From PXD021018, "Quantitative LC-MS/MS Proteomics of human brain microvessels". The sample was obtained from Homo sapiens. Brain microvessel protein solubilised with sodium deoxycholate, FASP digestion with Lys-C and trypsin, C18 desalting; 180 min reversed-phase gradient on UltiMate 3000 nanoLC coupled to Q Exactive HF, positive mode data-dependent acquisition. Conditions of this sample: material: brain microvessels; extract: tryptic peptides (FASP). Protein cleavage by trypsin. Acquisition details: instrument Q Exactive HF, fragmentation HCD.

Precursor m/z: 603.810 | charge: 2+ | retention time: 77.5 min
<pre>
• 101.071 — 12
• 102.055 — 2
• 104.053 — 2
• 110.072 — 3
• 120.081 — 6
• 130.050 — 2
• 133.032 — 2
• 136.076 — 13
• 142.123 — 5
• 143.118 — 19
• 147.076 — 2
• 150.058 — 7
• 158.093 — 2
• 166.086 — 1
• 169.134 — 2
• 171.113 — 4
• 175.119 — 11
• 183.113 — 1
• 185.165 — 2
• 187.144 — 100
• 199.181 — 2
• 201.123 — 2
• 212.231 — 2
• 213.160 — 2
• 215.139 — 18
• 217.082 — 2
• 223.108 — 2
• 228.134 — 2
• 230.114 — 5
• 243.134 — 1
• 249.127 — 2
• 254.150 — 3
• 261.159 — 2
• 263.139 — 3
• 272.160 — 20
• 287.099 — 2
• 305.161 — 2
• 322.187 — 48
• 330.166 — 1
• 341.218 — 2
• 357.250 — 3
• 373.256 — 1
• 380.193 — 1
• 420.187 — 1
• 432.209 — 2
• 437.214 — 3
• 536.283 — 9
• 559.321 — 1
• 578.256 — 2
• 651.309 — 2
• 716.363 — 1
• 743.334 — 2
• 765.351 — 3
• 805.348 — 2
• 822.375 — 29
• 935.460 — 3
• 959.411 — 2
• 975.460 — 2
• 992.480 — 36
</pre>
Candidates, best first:
1) TIGIGNDVDFR | 0.99
Mods: none | Calculated mass: 1205.6041 Da | Bonds covered: 9 of 10 | Measured neutral mass: 1205.605 Da | Order taken from the database: T1-I2
Peak labels: imm(F) at 120.081, internal-IG-CO at 143.118, y1-NH3 at 158.093, internal-IG at 171.113, y1 at 175.119, a2 at 187.144, b2 at 215.139, internal-GIG at 228.134, b3-H2O at 254.150, b3 at 272.160, internal-GND at 287.099, y2-NH3 at 305.161, y2 at 322.187, internal-IGIG at 341.218, y3-NH3 at 420.187, y3 at 437.214, y4 at 536.283, y5 at 651.309, y6 at 765.351, y7-NH3 at 805.348, y7 at 822.375, y8 at 935.460, y9-NH3 at 975.460, y9 at 992.480